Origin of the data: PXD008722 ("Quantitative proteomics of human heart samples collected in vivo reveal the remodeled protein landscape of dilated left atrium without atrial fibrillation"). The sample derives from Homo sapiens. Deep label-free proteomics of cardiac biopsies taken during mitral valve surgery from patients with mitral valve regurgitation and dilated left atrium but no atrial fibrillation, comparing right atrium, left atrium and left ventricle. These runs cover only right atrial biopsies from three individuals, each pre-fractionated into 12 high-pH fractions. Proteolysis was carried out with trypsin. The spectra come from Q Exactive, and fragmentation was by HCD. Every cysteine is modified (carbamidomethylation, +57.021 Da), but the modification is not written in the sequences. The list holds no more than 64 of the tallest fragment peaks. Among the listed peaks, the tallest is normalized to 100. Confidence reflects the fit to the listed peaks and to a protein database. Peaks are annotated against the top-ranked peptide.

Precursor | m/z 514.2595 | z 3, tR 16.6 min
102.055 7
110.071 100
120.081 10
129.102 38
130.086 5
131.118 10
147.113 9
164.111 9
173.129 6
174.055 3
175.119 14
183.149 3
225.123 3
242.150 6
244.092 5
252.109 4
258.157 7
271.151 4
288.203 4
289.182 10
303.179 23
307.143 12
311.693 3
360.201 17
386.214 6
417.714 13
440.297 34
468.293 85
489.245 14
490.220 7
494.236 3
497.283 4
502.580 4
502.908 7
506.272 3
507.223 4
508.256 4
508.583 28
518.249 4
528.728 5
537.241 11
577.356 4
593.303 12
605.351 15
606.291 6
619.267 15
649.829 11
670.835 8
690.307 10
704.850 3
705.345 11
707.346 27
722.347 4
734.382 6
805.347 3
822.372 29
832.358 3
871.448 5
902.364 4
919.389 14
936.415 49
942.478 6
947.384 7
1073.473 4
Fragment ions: 175.119: y1 +R; 288.203: y2 +I; 506.272: y3 +W[Dioxidation]; 593.303: y4 +S; 707.346: y5 +N; 822.372: y6 +D; 936.415: y7 +N; 1073.473: y8 +H; 537.241: y8^2+; 258.157: b2 +RT; 468.293: b4 +PL; 605.351: b5 +H; 303.179: b5^2+; 360.201: b6^2+ +N; 417.714: b7^2+ +D; 518.249: b9^2+ +NS; 489.245: y3-NH3; 805.347: y6-NH3; 919.389: y7-NH3; 528.728: y8-NH3^2+; 440.297: a4; 577.356: a5; 508.256: parent-H2O^3+; 508.583: parent-NH3^3+; 252.109: internal HN; 110.071: Imm-H
Candidate: RTPLHNDNSW[Dioxidation]IR [high]
Molecular formula: C65H101N23O21
Calculated monoisotopic mass: 1539.7542 Da
Precursor error: +1.6 ppm
Bonds covered: 9 of 11
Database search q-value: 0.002
Species: Homo sapiens
Neutral mass: 1539.757 Da
Residues whose order the peaks leave open: R1-T2, P3-L4